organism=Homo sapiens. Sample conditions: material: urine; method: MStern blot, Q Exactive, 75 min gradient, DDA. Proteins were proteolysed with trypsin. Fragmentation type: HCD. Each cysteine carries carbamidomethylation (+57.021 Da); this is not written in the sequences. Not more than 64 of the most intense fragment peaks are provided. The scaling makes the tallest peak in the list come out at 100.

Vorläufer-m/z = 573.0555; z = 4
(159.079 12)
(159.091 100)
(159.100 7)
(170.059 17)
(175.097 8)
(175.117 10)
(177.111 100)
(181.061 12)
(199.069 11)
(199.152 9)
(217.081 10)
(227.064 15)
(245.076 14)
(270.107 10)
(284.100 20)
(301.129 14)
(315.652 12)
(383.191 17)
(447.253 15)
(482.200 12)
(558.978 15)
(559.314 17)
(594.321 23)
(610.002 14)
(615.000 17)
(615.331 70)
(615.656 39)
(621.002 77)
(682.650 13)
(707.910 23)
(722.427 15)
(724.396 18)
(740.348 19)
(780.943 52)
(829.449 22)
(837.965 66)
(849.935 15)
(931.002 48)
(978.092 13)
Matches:
* EDAIWNLLRQAQEKFGKDK [0.90]
Modified residues: none
Chemical formula: C102H161N29O31
Mass error: +0.7 ppm
Intensity explained: 51%
Protein: Lactotransferrin (LTF, P02788)
Location: 283-301
Organism: Homo sapiens
Observed mass: 2288.193 Da
Residues the ladder does not order: E1-D2, A3-I4, L8-K14, G16-K19
Peak annotations: {"y4": 447.25, "y5": 594.32, "y12^2+": 724.40, "y13^2+": 780.94, "y14^2+": 837.97, "y14^3+": 558.98, "y15^2+": 931.00, "y15^3+": 621.00, "b2": 245.08, "y14-NH3^2+": 829.45, "b2-H2O": 227.06, "a2": 217.08, "int(WN)": 301.13, "immonium W": 159.09, "y14^3+ M+1": 559.31}